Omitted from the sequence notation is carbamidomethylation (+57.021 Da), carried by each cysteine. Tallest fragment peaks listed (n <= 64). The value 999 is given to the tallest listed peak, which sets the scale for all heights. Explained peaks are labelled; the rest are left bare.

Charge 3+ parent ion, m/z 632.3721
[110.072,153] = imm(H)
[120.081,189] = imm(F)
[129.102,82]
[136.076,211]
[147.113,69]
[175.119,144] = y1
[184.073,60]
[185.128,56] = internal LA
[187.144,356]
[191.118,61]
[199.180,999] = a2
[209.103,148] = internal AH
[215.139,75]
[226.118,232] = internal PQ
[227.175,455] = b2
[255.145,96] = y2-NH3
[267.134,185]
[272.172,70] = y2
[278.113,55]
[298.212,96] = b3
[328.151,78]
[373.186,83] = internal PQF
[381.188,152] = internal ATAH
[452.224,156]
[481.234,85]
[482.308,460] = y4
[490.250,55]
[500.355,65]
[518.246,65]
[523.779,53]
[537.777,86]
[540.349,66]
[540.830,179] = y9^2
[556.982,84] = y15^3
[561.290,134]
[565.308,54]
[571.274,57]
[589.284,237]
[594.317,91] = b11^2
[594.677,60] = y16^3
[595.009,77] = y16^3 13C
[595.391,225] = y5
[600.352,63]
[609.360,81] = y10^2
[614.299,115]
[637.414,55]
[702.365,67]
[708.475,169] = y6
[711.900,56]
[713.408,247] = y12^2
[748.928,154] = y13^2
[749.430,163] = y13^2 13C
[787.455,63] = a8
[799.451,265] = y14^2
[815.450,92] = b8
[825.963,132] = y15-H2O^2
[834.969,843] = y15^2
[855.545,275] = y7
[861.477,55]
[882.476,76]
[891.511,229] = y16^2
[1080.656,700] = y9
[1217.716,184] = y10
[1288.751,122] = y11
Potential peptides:
* ILATAHAHPQFILPLPR [99%]
Modified residues: none; Chemical formula: C90H143N25O20; Monoisotopic mass: 1894.0941 Da; Precursor mass error: +0.2 ppm; Share of listed intensity explained: 73%; Backbone bonds with an ion: 14 of 16; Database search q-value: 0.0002; Protein match: Mitochondrial F1-ATPase assembly protein (A0A0F7SWS4); Residues: 184-200; Residues whose order the peaks leave open: P9-Q10, P14-L15

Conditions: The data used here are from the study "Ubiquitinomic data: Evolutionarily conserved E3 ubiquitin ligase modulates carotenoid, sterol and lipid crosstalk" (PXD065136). Sample species: Phaffia rhodozyma. Sample conditions: strain: CBS 6938; genotype: wild type; material: cells; time: 12 h culture; extract: K-ε-GG ubiquitin remnant peptide enrichment. Digestion enzyme: trypsin. Spectra were recorded on Q Exactive HF-X using HCD fragmentation.